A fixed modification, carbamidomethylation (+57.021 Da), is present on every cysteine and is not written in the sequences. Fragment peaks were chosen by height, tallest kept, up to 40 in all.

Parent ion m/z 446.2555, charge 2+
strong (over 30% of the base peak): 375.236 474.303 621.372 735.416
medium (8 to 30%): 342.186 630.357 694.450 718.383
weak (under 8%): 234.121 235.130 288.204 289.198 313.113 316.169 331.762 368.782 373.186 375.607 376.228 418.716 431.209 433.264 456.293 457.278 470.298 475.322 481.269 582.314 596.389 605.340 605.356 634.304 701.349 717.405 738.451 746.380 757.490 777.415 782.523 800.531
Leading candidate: GVNFVSLR - confident
Modified residues: none
Theoretical neutral mass: 890.4974 Da
Precursor mass error: -1.1 ppm
Explained intensity: 66%
Bond coverage: 5 of 7
Source protein: Imidazole glycerol phosphate synthase subunit HisF (hisF, B8GW15)
Taxon: Caulobacter vibrioides
Order taken from the database: G1-V2, L7-R8
Assigned peaks: y(2) +LR (288.204), y(3) +S (375.236), y(4) +V (474.303), y(5) +F (621.372), y(6) +N (735.416), y(4)-H2O (456.293), y(4)-NH3 (457.278), y(6)-NH3 (718.383)

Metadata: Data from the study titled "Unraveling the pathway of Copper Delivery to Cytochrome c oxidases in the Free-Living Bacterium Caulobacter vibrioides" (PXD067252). Species sampled: Caulobacter vibrioides NA1000. Sample details: strain: NA1000; material: whole cells. The protease here was trypsin. Spectrometer: timsTOF Pro.